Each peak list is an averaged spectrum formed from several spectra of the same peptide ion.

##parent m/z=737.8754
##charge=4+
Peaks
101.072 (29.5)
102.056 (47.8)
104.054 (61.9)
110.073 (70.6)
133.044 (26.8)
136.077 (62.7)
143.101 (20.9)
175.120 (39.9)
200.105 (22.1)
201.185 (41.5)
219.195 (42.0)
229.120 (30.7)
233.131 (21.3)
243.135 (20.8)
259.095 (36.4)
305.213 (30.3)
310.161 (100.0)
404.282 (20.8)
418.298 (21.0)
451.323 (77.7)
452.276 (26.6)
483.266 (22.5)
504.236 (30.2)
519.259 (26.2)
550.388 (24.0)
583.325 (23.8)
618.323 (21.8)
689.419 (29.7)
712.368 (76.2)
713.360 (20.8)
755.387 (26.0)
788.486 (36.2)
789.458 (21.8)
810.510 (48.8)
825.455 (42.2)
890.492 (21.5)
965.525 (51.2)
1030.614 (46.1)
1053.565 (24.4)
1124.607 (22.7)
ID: [iTRAQ8plex]-FMELIDALAQETADMPLHVQTDR
Estimated confidence: confident, 99%
Other contenders: none in contention
Molecular formula: C121[13C]7H206N33[15N]O41S2
Monoisotopic mass: 2947.4726 Da
Bonds covered: 10 of 22
Order not shown by the fragments: F1-M2, I5-D6, L8-M15, P16-L17, Q20-D22
Explained peaks:
- b3, 712.368
- immonium H, 110.073
- immonium M, 104.054
- y8, 965.525
- immonium E, 102.056
- b4, 825.455
- y1, 175.120
- cleaved tag, 305.213
- immonium Q, 101.072
- y4, 519.259
- y6, 755.387
- b6, 1053.565
- b2, 583.325
- b7, 1124.607
- y8++, 483.266
- y5, 618.323
- b3 iso1, 713.360

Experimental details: Source organism: Escherichia coli. The data were collected using HCD fragmentation.